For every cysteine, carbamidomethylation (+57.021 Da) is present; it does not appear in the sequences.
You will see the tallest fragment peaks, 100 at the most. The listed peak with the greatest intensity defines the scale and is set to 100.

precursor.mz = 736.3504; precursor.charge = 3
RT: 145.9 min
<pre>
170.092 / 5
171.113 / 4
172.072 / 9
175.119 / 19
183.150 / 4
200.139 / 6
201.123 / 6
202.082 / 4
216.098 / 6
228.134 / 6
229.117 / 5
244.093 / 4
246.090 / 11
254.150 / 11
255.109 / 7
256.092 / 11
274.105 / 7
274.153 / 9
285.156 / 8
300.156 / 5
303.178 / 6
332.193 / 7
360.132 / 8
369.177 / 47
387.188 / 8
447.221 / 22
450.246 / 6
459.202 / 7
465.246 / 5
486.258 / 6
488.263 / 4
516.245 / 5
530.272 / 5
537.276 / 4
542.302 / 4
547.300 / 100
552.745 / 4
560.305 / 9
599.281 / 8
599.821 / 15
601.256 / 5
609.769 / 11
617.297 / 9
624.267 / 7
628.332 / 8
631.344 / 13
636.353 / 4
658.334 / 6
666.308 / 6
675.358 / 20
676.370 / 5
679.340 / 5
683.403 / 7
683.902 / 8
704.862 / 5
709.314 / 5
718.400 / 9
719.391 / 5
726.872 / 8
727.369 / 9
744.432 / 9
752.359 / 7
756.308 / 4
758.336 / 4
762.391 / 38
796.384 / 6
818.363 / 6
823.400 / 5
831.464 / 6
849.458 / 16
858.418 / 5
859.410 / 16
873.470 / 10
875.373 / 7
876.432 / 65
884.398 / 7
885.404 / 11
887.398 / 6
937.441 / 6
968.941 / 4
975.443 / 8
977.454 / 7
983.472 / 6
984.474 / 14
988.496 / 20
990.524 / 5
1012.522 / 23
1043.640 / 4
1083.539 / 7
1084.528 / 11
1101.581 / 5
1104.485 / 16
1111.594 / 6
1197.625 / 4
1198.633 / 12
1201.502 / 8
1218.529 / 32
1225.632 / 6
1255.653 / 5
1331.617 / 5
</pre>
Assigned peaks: 175.119 y1 | 303.178 y2 | 450.246 y3 | 547.300 y4 | 274.153 y4²⁺ | 675.358 y5 | 762.391 y6 | 876.432 y7 | 977.454 y16²⁺ | 254.150 b3 | 369.177 b4 | 516.245 b5 | 617.297 b6 | 975.443 b9 | 1104.485 b10 | 552.745 b10²⁺ | 1218.529 b11 | 609.769 b11²⁺ | 1331.617 b12 | 666.308 b12²⁺ | 530.272 y4-NH3 | 658.334 y5-NH3 | 858.418 y7-H2O | 859.410 y7-NH3 | 486.258 y8-H2O²⁺ | 968.941 y16-NH3²⁺ | 599.281 b6-H2O | 1201.502 b11-NH3 | 601.256 b11-NH3²⁺ | 758.336 b14-NH3²⁺ | 171.113 GL internal | 200.139 NI-CO internal | 201.123 LD-CO internal | 202.082 NS internal | 216.098 SQ internal | 228.134 NI internal | 229.117 LD internal | 244.093 EN internal
Assignment: (+26)-GGLDFTKDDENINSQPFQR
Match confidence: 0.80

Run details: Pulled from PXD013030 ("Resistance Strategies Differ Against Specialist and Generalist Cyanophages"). Conditions of this sample: organism: Synechococcus; treatment: cyanophage infection. Digested with trypsin. Fragmentation was carried out by HCD, with Q Exactive as the instrument.